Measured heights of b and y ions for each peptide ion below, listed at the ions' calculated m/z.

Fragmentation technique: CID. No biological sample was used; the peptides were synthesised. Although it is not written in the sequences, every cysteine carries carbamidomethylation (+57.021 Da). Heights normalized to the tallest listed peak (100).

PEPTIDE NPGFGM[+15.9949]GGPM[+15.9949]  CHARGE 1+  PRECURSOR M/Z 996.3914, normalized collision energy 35
    320.1275 <2%> = y3
    377.1489 <7%> = y4
    524.1843 <4%> = y5
    581.2058 <19%> = y6
    620.2497 <8%> = b6
    677.2712 <9%> = b7
    728.2742 <13%> = y7
    734.2927 <30%> = b8
    785.2957 <61%> = y8
    831.3454 <9%> = b9
    882.3484 <100%> = y9

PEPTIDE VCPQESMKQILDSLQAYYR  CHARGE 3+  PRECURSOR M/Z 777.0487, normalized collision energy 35
    260.1064 <6%> = b2
    338.1823 <4%> = y2
    501.2456 <8%> = y3
    544.7468 <2%> = b9++
    564.7878 <1%> = y9++
    572.2827 <12%> = y4
    601.2888 <5%> = b10++
    614.2603 <2%> = b5
    621.3299 <1%> = y10++
    657.8309 <8%> = b11++
    685.3591 <7%> = y11++
    700.3413 <21%> = y5
    701.2923 <10%> = b6
    715.3444 <4%> = b12++
    749.4066 <7%> = y12++
    758.8604 <9%> = b13++
    813.4254 <5%> = y6
    814.9269 <3%> = y13++
    815.4024 <7%> = b14++
    832.3328 <2%> = b7
    858.4429 <3%> = y14++
    879.4317 <10%> = b15++
    900.4574 <6%> = y7
    914.9503 <10%> = b16++
    922.9642 <1%> = y15++
    960.4277 <1%> = b8
    996.4819 <7%> = b17++
    1015.4843 <12%> = y8
    1035.5199 <100%> = y17++
    1078.0135 <3%> = b18++
    1128.5684 <6%> = y9
    1201.5704 <1%> = b10

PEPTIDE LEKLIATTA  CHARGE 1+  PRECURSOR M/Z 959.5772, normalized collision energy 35
    371.2289 <4%> = b3
    484.3130 <18%> = b4
    589.3555 <4%> = y6
    597.3970 <38%> = b5
    668.4341 <52%> = b6
    717.4505 <14%> = y7
    769.4818 <68%> = b7
    870.5295 <100%> = b8

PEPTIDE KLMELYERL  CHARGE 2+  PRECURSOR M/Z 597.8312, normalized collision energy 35
    242.1863 <10%> = b2
    288.2030 <15%> = y2
    373.2268 <5%> = b3
    417.2456 <20%> = y3
    477.2417 <20%> = y7++
    502.2694 <10%> = b4
    532.2839 <35%> = b8++
    580.3090 <85%> = y4
    615.3535 <10%> = b5
    693.3930 <40%> = y5
    822.4356 <40%> = y6
    907.4594 <10%> = b7
    953.4761 <100%> = y7
    1066.5602 <65%> = y8

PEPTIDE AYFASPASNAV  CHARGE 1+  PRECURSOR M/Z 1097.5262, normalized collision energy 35
    540.2453 <4%> = b5
    558.2882 <65%> = y6
    637.2980 <3%> = b6
    645.3203 <27%> = y7
    708.3351 <9%> = b7
    716.3574 <8%> = y8
    795.3672 <8%> = b8
    863.4258 <15%> = y9
    909.4101 <11%> = b9
    980.4472 <100%> = b10

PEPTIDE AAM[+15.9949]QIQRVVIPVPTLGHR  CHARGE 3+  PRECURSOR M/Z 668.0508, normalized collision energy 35
    340.6956 <15%> = y6++
    369.1993 <2%> = y3
    390.2298 <1%> = y7++
    408.2133 <5%> = b7++
    438.7561 <23%> = y8++
    457.7475 <33%> = b8++
    482.2834 <3%> = y4
    495.2982 <15%> = y9++
    507.2817 <67%> = b9++
    531.2595 <3%> = b5
    544.8324 <2%> = y10++
    563.8237 <48%> = b10++
    583.3311 <5%> = y5
    594.3666 <2%> = y11++
    612.3501 <13%> = b11++
    659.3181 <35%> = b6
    661.8843 <5%> = b12++
    680.3839 <36%> = y6
    710.4106 <1%> = b13++
    779.4523 <5%> = y7
    792.9885 <3%> = y14++
    815.4193 <4%> = b7
    817.4766 <2%> = b15++
    845.9873 <1%> = b16++
    857.0178 <3%> = y15++
    876.5050 <100%> = y8
    914.4877 <6%> = b8
    930.5355 <1%> = y16++
    989.5891 <13%> = y9
    1013.5561 <17%> = b9
    1088.6575 <2%> = y10
    1126.6401 <28%> = b10
    1322.7614 <1%> = b12

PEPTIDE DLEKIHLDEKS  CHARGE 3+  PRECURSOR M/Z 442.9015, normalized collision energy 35
    229.1183 <24%> = b2
    234.1448 <5%> = y2
    239.6108 <1%> = y4++
    243.6316 <4%> = b4++
    296.1529 <10%> = y5++
    358.1609 <9%> = b3
    363.1874 <31%> = y3
    364.6823 <14%> = y6++
    368.7030 <27%> = b6++
    421.2243 <14%> = y7++
    425.2451 <36%> = b7++
    478.2144 <18%> = y4
    482.7585 <48%> = b8++
    485.2718 <37%> = y8++
    486.2558 <11%> = b4
    547.2798 <32%> = b9++
    549.7931 <100%> = y9++
    591.2985 <26%> = y5
    599.3399 <12%> = b5
    606.3351 <7%> = y10++
    611.3273 <65%> = b10++
    728.3574 <6%> = y6
    736.3988 <26%> = b6
    841.4414 <4%> = y7
    849.4828 <3%> = b7
    964.5098 <2%> = b8
    1093.5524 <3%> = b9

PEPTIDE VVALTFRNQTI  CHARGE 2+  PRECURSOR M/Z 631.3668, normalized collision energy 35
    199.1441 <7%> = b2
    233.1496 <9%> = y2
    270.1812 <12%> = b3
    316.1797 <1%> = y5++
    361.2082 <1%> = y3
    383.2653 <9%> = b4
    440.2378 <2%> = y7++
    475.2511 <6%> = y4
    484.3130 <10%> = b5
    496.7798 <3%> = y8++
    515.2957 <11%> = b9++
    532.2984 <17%> = y9++
    565.8195 <100%> = b10++
    581.8326 <3%> = y10++
    778.4206 <31%> = y6
    787.4825 <15%> = b7
    879.4683 <42%> = y7
    901.5254 <5%> = b8
    992.5524 <10%> = y8
    1029.5840 <22%> = b9
    1063.5895 <19%> = y9
    1130.6317 <3%> = b10